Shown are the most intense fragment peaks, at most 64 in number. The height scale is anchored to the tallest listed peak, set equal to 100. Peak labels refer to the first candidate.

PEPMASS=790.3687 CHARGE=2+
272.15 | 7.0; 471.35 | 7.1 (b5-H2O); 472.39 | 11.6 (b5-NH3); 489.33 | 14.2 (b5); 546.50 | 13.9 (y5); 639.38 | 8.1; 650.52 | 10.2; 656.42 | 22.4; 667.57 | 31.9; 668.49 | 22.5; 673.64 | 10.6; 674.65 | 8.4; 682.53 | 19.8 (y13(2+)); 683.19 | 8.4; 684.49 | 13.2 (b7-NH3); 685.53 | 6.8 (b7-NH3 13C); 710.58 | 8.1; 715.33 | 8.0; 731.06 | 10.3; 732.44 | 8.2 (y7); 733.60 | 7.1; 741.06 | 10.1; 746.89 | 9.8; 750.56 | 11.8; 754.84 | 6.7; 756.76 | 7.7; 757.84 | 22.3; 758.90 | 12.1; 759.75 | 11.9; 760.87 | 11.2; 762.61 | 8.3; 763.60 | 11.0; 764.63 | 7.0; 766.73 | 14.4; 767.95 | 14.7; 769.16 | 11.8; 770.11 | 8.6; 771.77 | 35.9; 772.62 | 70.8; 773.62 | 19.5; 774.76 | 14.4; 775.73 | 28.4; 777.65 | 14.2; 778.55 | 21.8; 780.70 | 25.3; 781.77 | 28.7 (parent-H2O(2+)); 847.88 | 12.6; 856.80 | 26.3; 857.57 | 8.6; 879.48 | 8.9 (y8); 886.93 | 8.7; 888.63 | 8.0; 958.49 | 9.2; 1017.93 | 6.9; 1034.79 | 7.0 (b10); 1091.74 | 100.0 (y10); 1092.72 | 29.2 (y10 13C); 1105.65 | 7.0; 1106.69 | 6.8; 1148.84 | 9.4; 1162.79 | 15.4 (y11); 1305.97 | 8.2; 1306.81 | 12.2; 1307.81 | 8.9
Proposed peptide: SESNAPDM(ox)SVLSAQK (firm)
Molecular formula: C63H106N18O27S
Calculated mass: 1578.7196 Da
Error: +2.1 ppm
Matched intensity: 29%
Cleavages seen: 6 of 14
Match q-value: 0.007
Measured neutral mass: 1578.723 Da
Residues whose order the peaks leave open: S1-E2, S3-N4, P6-D7, S9-V10, L11-K15

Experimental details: Taxonomy: Selaginella moellendorffii. Enzyme used for proteolysis: trypsin. Instrument | Orbitrap Fusion Lumos. Expect fragment mass errors of up to 0.5 m/z.